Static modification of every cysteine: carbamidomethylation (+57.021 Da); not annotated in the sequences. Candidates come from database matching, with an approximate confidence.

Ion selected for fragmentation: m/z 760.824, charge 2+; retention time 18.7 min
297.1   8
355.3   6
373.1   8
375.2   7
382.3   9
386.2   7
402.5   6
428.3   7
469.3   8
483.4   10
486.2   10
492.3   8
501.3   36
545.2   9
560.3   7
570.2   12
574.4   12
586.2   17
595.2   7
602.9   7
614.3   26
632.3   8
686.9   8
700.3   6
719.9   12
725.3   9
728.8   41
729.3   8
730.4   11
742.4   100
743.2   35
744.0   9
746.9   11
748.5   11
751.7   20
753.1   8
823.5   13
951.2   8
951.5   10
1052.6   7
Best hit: MAEHTQSEDVAM(+15.99)R
Assignment confidence: strong, 90%
Also possible: none in contention
Modified residues: oxidation on M12 | Chemical formula: C59H97N19O24S2 | Theoretical neutral mass: 1519.6395 Da | Matched intensity: 16% | Source protein: Transketolase (AB1Y20_001619, A0AB34K965) | Protein positions: 238-250 | Organism: Prymnesium parvum | Neutral mass: 1519.633 Da | Stretches of unproven order: M1-E3, S7-D9, V10-R13
Interpreted peaks: 492.3 (y4), 823.5 (y7), 951.5 (y8), 1052.6 (y9), 595.2 (y10 2+), 469.3 (b4), 570.2 (b5), 375.2 (y3-H2O), 751.7 (precursor-H2O 2+)

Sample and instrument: The sample comes from Prymnesium parvum. Recorded for this sample: strain: 12B1; material: lyophilized cell pellet; extract: tryptic peptides (urea/SDS lysate). Proteins were digested with trypsin. Instrument and fragmentation method: Orbitrap Fusion, CID. Low-resolution MS/MS; allow 0.5 m/z on fragment masses.